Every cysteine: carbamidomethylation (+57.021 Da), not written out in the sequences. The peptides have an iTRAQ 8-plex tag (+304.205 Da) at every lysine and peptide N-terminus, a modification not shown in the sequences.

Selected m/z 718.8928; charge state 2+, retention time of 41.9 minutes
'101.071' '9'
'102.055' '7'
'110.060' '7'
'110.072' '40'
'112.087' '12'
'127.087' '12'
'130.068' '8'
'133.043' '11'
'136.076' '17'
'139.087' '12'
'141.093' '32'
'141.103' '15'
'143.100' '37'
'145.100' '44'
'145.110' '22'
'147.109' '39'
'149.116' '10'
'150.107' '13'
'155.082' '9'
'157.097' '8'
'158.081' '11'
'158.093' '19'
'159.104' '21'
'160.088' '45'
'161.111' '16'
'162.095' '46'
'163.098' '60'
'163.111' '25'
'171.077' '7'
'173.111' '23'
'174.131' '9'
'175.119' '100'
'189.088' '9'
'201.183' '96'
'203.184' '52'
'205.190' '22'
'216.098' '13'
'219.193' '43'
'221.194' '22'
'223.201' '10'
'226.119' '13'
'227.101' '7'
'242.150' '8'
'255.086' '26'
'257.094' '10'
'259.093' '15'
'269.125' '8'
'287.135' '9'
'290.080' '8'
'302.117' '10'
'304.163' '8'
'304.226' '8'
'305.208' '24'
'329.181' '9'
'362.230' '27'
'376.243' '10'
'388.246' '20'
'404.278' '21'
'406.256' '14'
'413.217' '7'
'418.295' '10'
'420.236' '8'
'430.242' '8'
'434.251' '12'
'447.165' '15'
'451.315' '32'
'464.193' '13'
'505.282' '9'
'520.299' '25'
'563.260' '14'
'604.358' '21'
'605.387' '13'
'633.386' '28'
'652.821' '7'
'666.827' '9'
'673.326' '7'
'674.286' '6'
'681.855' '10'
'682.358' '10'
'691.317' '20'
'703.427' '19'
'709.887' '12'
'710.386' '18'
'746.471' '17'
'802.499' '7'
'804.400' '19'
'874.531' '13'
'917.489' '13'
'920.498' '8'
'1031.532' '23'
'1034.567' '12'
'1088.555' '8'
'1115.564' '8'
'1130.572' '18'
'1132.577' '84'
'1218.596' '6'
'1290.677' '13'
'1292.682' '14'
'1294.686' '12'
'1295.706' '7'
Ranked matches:
  TNLLQVCER: almost certain
Modified residues: only the fixed ones | Formula: C53[13C]7H105N18[15N]O19S | Calculated monoisotopic mass: 1435.7760 Da | Mass error: -3.4 ppm | Matched intensity: 23% | Bond coverage: 8 of 8 | Protein: Vinculin (VCL, P18206) | Protein positions: 1047-1055 | Taxon: Homo sapiens | Precursor neutral mass: 1435.771 Da
Fragment assignments:
  101.07 immonium Q
  102.06 immonium E
  112.09 immonium R-NH3
  133.04 immonium C(cam)
  158.09 y1-NH3
  175.12 y1
  287.14 y2-NH3
  304.16 y2
  406.26 b1
  447.17 y3-NH3
  464.19 y3
  520.30 b2
  563.26 y4
  605.39 a3
  633.39 b3
  674.29 y5-NH3
  691.32 y5
  709.89 parent-H2O²⁺
  710.39 parent-NH3²⁺
  746.47 b4
  804.40 y6
  874.53 b5
  917.49 y7
  1031.53 y8

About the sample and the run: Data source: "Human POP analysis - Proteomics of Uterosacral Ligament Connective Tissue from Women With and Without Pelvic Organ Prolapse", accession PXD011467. The sample was obtained from Homo sapiens. The proteins were cleaved with trypsin. MS used: Q Exactive.